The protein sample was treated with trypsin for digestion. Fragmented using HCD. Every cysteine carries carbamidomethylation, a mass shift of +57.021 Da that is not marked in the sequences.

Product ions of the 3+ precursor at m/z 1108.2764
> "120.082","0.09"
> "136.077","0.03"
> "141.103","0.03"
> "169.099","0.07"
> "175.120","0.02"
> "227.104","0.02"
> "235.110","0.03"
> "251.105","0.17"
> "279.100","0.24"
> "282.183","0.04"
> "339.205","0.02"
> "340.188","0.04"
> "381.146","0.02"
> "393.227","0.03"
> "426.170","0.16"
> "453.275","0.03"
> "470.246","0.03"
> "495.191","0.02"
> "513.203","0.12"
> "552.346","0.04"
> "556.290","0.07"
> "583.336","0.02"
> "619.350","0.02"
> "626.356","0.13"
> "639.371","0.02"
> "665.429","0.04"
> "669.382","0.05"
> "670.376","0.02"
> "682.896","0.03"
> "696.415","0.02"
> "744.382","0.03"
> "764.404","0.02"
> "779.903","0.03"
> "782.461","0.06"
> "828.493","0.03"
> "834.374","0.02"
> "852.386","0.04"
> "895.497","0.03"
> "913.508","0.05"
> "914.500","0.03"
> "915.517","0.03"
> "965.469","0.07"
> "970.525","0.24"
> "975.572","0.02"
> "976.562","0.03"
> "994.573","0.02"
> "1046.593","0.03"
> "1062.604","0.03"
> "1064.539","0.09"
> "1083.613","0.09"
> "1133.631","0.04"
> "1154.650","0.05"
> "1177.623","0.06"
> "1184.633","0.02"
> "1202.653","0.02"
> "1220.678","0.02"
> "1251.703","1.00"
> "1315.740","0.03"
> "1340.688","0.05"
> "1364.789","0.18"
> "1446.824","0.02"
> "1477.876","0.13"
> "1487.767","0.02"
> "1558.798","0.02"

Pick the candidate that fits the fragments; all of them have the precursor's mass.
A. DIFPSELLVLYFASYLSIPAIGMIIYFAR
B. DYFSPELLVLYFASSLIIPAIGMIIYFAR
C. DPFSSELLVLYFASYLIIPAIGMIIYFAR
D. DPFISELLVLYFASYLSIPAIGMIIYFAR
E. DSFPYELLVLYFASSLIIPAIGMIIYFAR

Best fit: B
For the b and y ions, the match counts are 13 for A, 24 for B, 14 for C, 13 for D and 21 for E.

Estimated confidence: 0.99
Annotated peaks: 175.120 -> y(1), 393.227 -> y(3), 556.290 -> y(4), 669.382 -> y(5), 782.461 -> y(6), 913.508 -> y(7), 970.525 -> y(8), 1083.613 -> y(9), 1154.650 -> y(10), 1251.703 -> y(11), 626.356 -> y(11)++, 1364.789 -> y(12), 682.896 -> y(12)++, 1477.876 -> y(13), 279.100 -> b(2), 426.170 -> b(3), 513.203 -> b(4), 852.386 -> b(7), 965.469 -> b(8), 1064.539 -> b(9), 1177.623 -> b(10), 1340.688 -> b(11), 1487.767 -> b(12), 1558.798 -> b(13), 495.191 -> b(4)-H2O, 834.374 -> b(7)-H2O, 251.105 -> a(2), 141.103 -> PA-CO internal, 169.099 -> PA internal, 227.104 -> PE internal, 235.110 -> FS internal, 282.183 -> IPA internal, 339.205 -> PAIG internal, 340.188 -> PEL internal, 453.275 -> PELL internal, 470.246 -> PAIGM internal, 552.346 -> PELLV internal, 583.336 -> PAIGMI internal, 665.429 -> PELLVL internal, 120.082 -> immonium F, 136.077 -> immonium Y